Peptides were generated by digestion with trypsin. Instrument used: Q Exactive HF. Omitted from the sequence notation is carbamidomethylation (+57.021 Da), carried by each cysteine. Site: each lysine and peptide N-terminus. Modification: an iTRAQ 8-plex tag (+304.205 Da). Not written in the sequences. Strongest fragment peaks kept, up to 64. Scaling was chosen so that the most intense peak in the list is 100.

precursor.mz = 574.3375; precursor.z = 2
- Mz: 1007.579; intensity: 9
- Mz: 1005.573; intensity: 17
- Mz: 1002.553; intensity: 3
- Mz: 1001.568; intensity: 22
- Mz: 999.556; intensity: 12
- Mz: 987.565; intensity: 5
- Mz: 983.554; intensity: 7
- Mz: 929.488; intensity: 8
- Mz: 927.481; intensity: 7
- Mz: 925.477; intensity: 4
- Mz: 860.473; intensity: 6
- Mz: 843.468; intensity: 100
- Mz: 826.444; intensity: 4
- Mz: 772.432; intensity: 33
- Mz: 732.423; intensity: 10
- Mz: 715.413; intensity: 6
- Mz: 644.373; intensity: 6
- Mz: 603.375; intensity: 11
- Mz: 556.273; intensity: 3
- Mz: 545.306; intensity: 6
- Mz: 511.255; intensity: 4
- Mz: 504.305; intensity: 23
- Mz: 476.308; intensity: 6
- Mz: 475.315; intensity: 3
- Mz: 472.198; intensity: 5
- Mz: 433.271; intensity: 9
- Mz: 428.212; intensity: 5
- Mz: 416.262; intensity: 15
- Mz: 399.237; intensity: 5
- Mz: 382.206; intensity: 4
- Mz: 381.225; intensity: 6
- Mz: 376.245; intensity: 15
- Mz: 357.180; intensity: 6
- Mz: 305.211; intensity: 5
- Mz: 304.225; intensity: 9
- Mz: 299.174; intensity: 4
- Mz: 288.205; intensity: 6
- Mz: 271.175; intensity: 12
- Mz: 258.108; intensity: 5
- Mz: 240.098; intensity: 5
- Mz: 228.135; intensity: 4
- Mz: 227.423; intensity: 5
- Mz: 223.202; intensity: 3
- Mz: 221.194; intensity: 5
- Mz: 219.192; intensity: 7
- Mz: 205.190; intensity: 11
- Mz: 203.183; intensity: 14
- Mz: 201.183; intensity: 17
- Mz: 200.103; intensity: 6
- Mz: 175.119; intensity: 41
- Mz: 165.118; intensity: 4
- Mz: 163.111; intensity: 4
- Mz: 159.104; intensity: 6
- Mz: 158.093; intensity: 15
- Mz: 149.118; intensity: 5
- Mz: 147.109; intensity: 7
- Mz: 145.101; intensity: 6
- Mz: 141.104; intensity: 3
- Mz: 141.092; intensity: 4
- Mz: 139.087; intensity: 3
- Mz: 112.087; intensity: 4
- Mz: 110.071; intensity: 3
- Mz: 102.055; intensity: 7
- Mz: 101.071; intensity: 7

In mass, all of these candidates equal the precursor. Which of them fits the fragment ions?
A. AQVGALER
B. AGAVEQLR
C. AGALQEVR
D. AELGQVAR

(B)
Matched b and y ion counts: 7 for A, 13 for B, 7 for C and 3 for D.

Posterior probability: 99%
Fragment ions: 175.12 y1, 288.21 y2, 416.26 y3, 545.31 y4, 644.37 y5, 715.41 y6, 772.43 y7, 376.25 b1, 433.27 b2, 504.31 b3, 603.38 b4, 732.42 b5, 860.47 b6, 158.09 y1-NH3, 271.18 y2-NH3, 399.24 y3-NH3, 843.47 b6-NH3, 476.31 a3, 228.14 int(GAV), 240.10 int(EQ-H2O), 258.11 int(EQ), 357.18 int(VEQ), 428.21 int(AVEQ), 101.07 imm(Q), 102.06 imm(E), 112.09 imm(R-NH3), 305.21 intact tag